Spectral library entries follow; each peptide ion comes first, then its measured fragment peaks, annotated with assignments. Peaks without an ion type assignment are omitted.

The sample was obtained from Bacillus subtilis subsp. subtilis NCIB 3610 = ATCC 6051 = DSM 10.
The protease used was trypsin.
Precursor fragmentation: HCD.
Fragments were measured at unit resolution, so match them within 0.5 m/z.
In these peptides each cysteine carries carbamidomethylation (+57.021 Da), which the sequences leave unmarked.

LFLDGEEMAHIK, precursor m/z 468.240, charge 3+
<pre>
233.21 / 9999 [a2]
260.15 / 1161 [y2]
261.08 / 3203 [b2]
397.22 / 1908 [y3]
457.85 / 1186 [y8(2+)]
515.42 / 2269 [y9(2+)]
571.85 / 2666 [y10(2+)]
599.21 / 2171 [y5]
600.27 / 497 [y5 M+1]
645.22 / 486 [y11(2+)]
710.32 / 513 [y6-H2O]
728.25 / 2352 [y6]
729.25 / 583 [y6 M+1]
914.35 / 2405 [y8]
915.51 / 1071 [y8 M+1]
1029.44 / 3794 [y9]
1030.57 / 1810 [y9 M+1]
</pre>
Estimated confidence: 99%